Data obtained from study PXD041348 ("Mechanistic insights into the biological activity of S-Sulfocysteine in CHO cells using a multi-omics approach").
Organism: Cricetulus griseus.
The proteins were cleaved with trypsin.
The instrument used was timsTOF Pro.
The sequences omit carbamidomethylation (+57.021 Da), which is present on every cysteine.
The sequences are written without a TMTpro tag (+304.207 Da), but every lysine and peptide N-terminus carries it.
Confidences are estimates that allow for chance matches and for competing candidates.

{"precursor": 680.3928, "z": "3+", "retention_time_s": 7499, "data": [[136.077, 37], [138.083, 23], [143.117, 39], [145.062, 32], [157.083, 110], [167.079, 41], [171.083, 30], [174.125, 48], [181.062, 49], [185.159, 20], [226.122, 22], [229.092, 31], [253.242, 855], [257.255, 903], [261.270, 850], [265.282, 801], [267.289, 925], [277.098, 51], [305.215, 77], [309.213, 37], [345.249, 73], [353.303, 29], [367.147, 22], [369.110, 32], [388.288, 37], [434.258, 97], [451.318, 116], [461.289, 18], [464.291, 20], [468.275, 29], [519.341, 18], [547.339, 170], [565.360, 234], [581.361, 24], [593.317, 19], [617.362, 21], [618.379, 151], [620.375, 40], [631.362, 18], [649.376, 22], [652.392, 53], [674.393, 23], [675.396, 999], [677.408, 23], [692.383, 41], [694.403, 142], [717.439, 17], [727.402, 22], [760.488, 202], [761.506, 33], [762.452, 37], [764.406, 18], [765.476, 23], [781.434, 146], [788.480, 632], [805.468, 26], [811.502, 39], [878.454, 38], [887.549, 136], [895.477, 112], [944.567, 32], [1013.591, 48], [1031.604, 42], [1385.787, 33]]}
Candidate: ELAGIVGSLNSENK, secure, 99%
Modified residues: only the fixed ones
Theoretical neutral mass: 2038.1556 Da
Error: +0.5 ppm
Bond coverage: 13 of 13
Precursor neutral mass: 2038.157 Da
Stretches of unproven order: none
Peak assignments:
  305.22 whole tag
  434.26 b1+
  451.32 y1+
  519.34 a2+
  547.34 b2+
  565.36 y2+
  618.38 b3+
  674.39 p-H2O+++
  675.40 b4+
  694.40 y3+
  760.49 a5+
  764.41 y4-NH3+
  781.43 y4+
  788.48 b5+
  878.45 y5-NH3+
  887.55 b6+
  895.48 y5+
  944.57 b7+
  1013.59 b8-H2O+
  1031.60 b8+